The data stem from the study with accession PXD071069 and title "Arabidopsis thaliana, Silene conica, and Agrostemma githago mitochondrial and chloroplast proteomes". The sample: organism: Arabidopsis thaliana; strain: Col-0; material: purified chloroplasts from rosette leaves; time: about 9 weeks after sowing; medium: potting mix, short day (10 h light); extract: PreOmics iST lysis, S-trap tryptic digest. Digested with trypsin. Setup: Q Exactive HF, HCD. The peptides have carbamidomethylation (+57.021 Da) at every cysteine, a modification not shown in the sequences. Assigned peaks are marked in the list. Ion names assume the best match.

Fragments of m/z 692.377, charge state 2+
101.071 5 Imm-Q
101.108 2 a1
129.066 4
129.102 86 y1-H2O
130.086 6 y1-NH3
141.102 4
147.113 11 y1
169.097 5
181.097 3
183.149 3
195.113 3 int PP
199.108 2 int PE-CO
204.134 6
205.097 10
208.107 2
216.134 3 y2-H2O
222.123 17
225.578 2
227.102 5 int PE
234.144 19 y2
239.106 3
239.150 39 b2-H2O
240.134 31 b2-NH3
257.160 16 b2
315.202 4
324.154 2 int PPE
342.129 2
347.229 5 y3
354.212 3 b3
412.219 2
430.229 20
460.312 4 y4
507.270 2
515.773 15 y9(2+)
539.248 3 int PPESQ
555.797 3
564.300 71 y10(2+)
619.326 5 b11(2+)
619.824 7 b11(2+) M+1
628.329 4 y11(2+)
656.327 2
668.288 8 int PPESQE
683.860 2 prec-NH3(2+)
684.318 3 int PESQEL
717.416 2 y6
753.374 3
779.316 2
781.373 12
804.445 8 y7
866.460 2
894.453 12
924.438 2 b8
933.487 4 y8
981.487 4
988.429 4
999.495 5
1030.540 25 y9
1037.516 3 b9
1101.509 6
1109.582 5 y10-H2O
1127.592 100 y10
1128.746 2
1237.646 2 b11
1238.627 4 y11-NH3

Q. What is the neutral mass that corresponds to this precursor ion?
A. 1382.739 Da; that is (m/z − 1.00728) times 2.

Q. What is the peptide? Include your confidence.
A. {"KQPPESQELLSK": "99%"}

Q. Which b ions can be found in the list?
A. b2, b3, b8, b9 and b11.